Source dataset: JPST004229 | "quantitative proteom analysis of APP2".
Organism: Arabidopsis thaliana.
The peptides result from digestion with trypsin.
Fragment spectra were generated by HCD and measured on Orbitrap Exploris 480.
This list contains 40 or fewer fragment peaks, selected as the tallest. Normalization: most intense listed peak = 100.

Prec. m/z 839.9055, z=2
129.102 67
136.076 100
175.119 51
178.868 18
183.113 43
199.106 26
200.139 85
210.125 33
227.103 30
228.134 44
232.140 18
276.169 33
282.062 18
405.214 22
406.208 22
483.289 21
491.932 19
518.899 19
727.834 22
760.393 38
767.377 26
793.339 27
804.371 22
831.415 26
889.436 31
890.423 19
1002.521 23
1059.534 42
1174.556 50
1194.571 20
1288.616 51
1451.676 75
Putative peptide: QVYNDGLENQIETR, secure, 99%
Modifications: none; Matched intensity: 59%; Observed mass: 1677.796 Da
Annotation: 136.076 immonium Y, 175.119 y1, 200.139 a2, 210.125 b2-H2O, 228.134 b2, 276.169 y2, 405.214 y3, 760.393 y6, 889.436 y7, 1002.521 y8, 1059.534 y9, 1174.556 y10, 1288.616 y11, 1451.676 y12